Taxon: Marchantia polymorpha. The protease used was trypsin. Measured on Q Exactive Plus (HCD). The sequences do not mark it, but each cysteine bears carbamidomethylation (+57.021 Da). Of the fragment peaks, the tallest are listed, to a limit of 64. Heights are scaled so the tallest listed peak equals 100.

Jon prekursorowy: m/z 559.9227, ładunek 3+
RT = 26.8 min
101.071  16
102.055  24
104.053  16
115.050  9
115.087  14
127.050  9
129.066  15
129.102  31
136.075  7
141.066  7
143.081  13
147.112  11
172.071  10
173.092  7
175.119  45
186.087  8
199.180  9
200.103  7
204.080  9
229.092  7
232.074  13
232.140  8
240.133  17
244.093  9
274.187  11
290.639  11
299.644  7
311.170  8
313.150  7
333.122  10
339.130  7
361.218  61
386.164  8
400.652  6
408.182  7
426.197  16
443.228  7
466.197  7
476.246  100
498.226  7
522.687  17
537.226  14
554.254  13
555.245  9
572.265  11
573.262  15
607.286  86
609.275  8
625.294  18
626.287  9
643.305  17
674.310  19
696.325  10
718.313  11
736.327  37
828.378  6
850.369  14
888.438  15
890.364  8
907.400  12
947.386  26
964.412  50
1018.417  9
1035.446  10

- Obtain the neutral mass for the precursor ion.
  It comes to 1676.746 Da, via (m/z − 1.00728) × 3.

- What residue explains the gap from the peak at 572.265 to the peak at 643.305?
  Gap 71.040: alanine (A), residue mass 71.037.

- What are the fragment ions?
  175.119 -> y1 +R, 274.187 -> y2 +V, 361.218 -> y3 +S, 476.246 -> y4 +D, 607.286 -> y5 +M, 736.327 -> y6 +E, 850.369 -> y7 +N, 907.400 -> y8 +G, 964.412 -> y9 +G, 1035.446 -> y10 +A, 572.265 -> b5, 643.305 -> b6 +A, 828.378 -> b9 +AGG, 718.313 -> y6-H2O, 890.364 -> y8-NH3, 947.386 -> y9-NH3, 1018.417 -> y10-NH3, 240.133 -> b2-H2O, 426.197 -> b4-H2O, 555.245 -> b5-NH3, 625.294 -> b6-H2O, 313.150 -> b6-H2O++, 696.325 -> b7-H2O, 102.055 -> a1, 115.050 -> int GG, 115.087 -> int AA-CO, 129.066 -> int AG, 143.081 -> int AA, 172.071 -> int GN, 186.087 -> int AGG, 200.103 -> int AQ, 229.092 -> int GGN, 244.093 -> int NE, 386.164 -> int DAQA, 101.071 -> imm Q, 104.053 -> imm M

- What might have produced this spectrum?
    EKDAQAAGGNEMDSVR (near certain)